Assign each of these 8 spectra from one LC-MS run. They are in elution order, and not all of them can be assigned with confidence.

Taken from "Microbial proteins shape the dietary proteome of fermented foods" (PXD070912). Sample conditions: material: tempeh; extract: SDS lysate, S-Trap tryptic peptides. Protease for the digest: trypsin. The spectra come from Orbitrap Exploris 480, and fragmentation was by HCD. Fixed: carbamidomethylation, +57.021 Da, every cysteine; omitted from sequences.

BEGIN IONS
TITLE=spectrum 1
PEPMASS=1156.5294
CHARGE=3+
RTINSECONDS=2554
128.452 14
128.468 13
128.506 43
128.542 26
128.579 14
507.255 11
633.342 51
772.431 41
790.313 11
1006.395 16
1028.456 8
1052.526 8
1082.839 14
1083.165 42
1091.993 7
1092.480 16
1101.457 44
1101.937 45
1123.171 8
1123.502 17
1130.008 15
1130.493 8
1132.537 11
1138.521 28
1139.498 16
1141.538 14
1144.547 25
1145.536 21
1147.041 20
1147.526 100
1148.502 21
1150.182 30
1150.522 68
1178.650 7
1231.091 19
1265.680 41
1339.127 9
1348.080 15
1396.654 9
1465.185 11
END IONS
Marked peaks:
772.431	y8+
1265.680	y12+
633.342	y12++
1052.526	y22++
1231.091	y25++ +YGH
1339.127	y27++ +TD
1396.654	y28++ +D
1465.185	y29++ +H
1082.839	y32+++ +PGY
790.313	b7+
1006.395	b9+ +TD
1101.457	b22++
1348.080	b26++
1150.182	prec-H2O+++
1150.522	prec-NH3+++
1083.165	y32+++ isotope
Top candidate: YGPGYHDTDYGHGHGVGGTTGDPMHKPATAGTRV with an M+1 precursor [toss-up]

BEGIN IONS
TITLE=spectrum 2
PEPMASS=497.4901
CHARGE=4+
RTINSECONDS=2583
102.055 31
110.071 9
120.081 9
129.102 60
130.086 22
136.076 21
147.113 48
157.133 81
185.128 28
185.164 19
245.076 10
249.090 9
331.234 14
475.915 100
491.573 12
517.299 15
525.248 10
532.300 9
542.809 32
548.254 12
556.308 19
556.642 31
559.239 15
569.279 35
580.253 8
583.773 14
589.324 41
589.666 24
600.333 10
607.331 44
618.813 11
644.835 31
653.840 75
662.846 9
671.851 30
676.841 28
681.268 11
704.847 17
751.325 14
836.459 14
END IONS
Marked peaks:
147.113	y1+ +K
569.279	y10++
618.813	y11++ +V
751.325	b7+
525.248	b10++ +VAQ
129.102	y1-H2O+
130.086	y1-NH3+
102.055	immonium E
136.076	immonium Y
Top candidate: SKEYAGDVAQN[Deamidated]AKDYAQK [toss-up]; SKEYAGDVAQNAKDYAQ[Deamidated]K [long shot]; SKEYAGDVAQ[Deamidated]NAKDYAQK [long shot]
These differ only in where the modification sits.

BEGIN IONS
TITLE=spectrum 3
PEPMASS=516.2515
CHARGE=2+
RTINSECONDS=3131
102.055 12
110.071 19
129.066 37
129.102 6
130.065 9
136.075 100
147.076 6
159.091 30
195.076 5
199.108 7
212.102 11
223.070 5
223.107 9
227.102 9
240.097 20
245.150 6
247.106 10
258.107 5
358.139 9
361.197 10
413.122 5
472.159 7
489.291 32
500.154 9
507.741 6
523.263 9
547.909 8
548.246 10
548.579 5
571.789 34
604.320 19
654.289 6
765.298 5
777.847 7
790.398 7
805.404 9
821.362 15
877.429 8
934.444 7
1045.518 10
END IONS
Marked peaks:
805.404	y6+
934.444	y7+ +E
227.102	b2+ +PE
129.102	y1-H2O+
199.108	a2+
507.741	prec-NH3++
102.055	immonium E
159.091	immonium W
Top candidate: PELQACWK [toss-up]

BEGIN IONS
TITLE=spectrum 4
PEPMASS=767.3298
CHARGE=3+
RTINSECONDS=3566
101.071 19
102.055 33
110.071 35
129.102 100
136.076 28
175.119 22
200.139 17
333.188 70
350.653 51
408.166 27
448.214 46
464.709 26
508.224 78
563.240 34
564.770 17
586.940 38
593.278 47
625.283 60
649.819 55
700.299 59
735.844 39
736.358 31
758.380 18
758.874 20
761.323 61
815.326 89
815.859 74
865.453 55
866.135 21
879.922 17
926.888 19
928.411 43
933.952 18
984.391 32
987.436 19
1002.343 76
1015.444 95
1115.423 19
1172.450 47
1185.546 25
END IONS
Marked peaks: none
Top candidate: no peptide assigned

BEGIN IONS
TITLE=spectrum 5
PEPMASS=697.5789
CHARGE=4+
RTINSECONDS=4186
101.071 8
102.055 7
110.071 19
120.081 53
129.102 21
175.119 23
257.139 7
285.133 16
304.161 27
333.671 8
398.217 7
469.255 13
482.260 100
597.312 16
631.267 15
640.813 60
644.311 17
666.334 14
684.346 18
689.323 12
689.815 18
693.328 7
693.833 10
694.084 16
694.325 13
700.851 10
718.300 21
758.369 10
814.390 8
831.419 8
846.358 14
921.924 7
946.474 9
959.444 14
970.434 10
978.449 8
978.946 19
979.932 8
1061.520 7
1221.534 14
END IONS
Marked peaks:
175.119	y1+ +R
304.161	y2+ +E
631.267	y5+ +PDD
718.300	y6+ +S
846.358	y7+ +Q
959.444	y8+ +L
644.311	y11++ +AEK
700.851	y12++ +I
758.369	y13++ +D
921.924	y16++ +TN[Ammonia-loss]E
978.946	y17++ +N
285.133	b2+ +HF
398.217	b3+ +L
469.255	b4+ +A
597.312	b5+ +Q
684.346	b6+ +S
831.419	b7+ +F
970.434	y17-NH3++
666.334	b6-H2O+
333.671	b6-H2O++
814.390	b7-NH3+
257.139	a2+
693.328	prec-NH3++++
101.071	immonium Q
102.055	immonium E
110.071	immonium H
120.081	immonium F
Top candidate: HFLAQSFNTN[Ammonia-loss]EDIAEKLQSPDDER [likely]; HFLAQSFN[Ammonia-loss]TNEDIAEKLQSPDDER [long shot]
These differ only in where the modification sits.

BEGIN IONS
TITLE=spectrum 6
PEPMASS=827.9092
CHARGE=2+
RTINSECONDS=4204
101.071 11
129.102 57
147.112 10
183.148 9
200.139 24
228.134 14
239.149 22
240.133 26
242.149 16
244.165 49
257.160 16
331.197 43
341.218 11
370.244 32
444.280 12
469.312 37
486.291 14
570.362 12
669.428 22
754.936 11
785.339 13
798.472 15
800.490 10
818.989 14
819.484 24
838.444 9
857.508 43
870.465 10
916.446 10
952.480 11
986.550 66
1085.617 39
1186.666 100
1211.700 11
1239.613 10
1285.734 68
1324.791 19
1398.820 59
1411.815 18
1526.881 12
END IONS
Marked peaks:
331.197	y4+
870.465	y11+
785.339	b8+
Top candidate: NNPDATATPGGVAASVAAA [toss-up]

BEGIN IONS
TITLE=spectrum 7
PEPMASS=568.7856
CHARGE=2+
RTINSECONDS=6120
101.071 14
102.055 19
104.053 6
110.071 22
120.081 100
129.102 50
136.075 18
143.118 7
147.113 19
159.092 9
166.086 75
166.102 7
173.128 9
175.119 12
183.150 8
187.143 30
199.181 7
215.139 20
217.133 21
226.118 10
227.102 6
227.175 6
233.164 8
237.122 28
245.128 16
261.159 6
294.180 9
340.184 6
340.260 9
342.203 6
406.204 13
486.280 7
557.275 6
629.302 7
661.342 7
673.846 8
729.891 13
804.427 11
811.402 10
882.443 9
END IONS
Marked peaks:
166.086	y1+ +F
237.122	y2+ +A
215.139	b2+ +TL
629.302	b6+
811.402	b8-H2O+
882.443	b9-H2O+
187.143	a2+
227.102	int. PE
340.184	int. PEL
102.055	immonium E
104.053	immonium M
120.081	immonium F
Top candidate: TLMGPELSAAF [likely]

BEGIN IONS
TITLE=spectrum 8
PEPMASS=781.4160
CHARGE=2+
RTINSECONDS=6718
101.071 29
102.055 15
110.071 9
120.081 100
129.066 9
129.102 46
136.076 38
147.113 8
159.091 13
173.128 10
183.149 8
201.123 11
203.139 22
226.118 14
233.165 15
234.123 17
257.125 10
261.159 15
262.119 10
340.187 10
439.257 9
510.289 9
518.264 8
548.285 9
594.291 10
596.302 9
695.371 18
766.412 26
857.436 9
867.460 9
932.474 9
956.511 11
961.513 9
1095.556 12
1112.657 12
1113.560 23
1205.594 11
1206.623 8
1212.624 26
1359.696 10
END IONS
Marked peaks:
203.139	y2+ +LA
867.460	y8+
129.066	b2+ +AG
257.125	b3+ +Q
596.302	b6+ +PIE
695.371	b7+ +V
766.412	b8+ +A
1113.560	b11+ +PSY
1212.624	b12+ +V
1359.696	b13+ +F
101.071	a2+
226.118	int. QP
233.165	int. FL-CO
261.159	int. FL
340.187	int. PIE
439.257	int. PIEV
510.289	int. PIEVA
594.291	int. PSYVF
102.055	immonium E
120.081	immonium F
136.076	immonium Y
Top candidate: AGQPIEVAPSYVFLA [near certain]